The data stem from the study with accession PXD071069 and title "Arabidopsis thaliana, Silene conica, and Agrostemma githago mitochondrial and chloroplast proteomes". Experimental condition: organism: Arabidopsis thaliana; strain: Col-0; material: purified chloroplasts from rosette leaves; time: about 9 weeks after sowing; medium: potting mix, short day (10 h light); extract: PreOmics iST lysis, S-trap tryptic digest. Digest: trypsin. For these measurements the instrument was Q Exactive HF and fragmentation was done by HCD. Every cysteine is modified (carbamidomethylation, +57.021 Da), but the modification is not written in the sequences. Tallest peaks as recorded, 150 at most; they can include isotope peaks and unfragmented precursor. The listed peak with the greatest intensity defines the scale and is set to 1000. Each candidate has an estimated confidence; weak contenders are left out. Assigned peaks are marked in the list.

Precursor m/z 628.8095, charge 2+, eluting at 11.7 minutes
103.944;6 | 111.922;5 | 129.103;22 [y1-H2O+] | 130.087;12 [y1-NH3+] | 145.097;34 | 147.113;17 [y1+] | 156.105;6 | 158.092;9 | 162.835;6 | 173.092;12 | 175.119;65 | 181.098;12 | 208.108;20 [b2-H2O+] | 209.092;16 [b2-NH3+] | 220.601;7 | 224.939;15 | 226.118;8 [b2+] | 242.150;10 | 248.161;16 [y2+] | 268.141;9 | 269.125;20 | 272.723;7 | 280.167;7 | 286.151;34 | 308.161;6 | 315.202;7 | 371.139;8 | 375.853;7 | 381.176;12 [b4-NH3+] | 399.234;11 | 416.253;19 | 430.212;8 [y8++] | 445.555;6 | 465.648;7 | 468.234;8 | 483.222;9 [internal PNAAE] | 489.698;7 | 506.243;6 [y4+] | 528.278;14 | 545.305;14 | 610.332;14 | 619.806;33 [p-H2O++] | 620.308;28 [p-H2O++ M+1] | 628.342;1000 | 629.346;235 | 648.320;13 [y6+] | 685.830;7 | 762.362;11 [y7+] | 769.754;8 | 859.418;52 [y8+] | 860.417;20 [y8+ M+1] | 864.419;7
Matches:
* QPATPNAAEETK [99%]
Mods: none
Chemical formula: C52H85N15O21
Calculated mass: 1255.6044 Da
Bonds covered: 7 of 11
Residues whose order the peaks leave open: Q1-P2, A3-T4